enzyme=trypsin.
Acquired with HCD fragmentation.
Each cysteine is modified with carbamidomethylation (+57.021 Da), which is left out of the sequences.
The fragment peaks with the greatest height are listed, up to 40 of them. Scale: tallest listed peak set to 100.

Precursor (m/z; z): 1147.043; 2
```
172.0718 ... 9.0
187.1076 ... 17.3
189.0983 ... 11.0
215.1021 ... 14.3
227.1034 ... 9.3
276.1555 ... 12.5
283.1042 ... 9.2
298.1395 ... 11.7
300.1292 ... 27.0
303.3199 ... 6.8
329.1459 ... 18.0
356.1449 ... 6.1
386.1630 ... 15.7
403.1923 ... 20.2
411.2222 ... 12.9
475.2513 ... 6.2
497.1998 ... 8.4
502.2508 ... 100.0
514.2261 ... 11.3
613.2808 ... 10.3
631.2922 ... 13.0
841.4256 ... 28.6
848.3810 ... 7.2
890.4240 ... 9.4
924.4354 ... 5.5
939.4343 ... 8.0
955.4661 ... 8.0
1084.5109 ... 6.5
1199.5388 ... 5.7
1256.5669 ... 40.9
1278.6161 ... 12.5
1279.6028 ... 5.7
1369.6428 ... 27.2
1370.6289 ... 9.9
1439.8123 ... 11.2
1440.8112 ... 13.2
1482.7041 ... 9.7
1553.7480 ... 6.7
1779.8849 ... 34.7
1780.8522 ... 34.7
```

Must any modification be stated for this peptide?
Modifications to report: none.

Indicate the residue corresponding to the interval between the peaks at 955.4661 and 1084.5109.
A residue mass of 129.0426, that of glutamate (E), matches the observed gap of 129.0448.

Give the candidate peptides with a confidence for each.
DVNGQPEALLGDENPIEPEEK (confidence 0.99)

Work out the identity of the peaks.
276.1555 is y2; 502.2508 is y4; 631.2922 is y5; 841.4256 is y7; 955.4661 is y8; 1084.5109 is y9; 1199.5388 is y10; 1256.5669 is y11; 1369.6428 is y12; 1482.7041 is y13; 1553.7480 is y14; 1779.8849 is y16; 890.4240 is y16^2; 215.1021 is b2; 329.1459 is b3; 386.1630 is b4; 514.2261 is b5; 924.4354 is b9; 613.2808 is y5-H2O; 497.1998 is b5-NH3; 187.1076 is a2; 172.0718 is int(NG); 227.1034 is int(PE); 298.1395 is int(PEA); 300.1292 is int(NGQ); 356.1449 is int(EPE); 411.2222 is int(PEAL)

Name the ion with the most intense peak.
The ion y4 accounts for m/z 502.2508: the last 4 residues (PEEK), charge 1+.

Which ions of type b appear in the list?
b2, b3, b4, b5 and b9.